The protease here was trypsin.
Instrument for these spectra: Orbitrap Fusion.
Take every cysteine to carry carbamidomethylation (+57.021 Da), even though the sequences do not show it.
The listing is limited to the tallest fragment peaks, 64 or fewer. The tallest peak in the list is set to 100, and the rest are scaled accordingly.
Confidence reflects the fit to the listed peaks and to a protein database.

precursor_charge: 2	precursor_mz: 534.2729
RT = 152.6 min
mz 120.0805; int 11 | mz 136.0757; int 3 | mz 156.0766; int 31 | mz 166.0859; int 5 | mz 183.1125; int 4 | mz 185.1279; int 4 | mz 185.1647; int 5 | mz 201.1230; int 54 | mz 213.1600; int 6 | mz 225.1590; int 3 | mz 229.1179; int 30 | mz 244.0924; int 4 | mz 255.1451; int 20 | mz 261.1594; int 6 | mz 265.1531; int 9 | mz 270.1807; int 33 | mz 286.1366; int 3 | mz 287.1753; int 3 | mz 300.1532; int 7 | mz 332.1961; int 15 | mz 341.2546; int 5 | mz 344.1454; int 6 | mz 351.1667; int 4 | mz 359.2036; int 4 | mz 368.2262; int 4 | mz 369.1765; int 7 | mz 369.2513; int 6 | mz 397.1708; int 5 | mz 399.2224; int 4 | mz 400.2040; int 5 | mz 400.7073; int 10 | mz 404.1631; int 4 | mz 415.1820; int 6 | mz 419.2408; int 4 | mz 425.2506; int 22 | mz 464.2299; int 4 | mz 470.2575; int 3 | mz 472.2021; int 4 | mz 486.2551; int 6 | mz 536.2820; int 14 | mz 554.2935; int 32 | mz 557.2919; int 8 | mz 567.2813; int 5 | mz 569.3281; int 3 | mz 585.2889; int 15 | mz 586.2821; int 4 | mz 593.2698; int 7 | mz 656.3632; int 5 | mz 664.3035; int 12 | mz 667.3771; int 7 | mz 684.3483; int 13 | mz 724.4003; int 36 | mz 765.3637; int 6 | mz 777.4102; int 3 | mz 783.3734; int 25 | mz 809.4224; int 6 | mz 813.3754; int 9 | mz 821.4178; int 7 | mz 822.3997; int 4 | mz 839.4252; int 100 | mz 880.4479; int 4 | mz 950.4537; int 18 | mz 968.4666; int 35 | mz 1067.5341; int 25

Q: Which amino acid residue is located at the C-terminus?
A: The residue is histidine (H).

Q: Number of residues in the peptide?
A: Residue count: 10.

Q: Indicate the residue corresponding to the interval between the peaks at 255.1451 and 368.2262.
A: The two peaks differ by 113.0811; this matches leucine or isoleucine (L/I), residue mass 113.0841.

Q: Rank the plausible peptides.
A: VEDGIEGLVH
Estimated probability: 99%

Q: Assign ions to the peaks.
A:
839.43 → y8+
201.12 → a2+
724.40 → y7+
968.47 → y9+
270.18 → int(GLV)
554.29 → y5+
156.08 → y1+
229.12 → b2+
1067.53 → precursor+
425.25 → y4+
255.15 → y2+
950.45 → y9-H2O+
536.28 → y5-H2O+
667.38 → y6+
300.15 → int(GIE)
821.42 → y8-H2O+
344.15 → b3+
415.18 → int(EDGI)
213.16 → int(LV)
185.16 → int(LV-CO)
399.22 → int(EGLV)
368.23 → y3+

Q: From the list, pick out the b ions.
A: b2 and b3.

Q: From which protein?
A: Small ribosomal subunit protein bS1 (AOLFYP35_01419, A0A6N2TKA7), residues 317 to 326 (not unique: other genes encoding it, 2).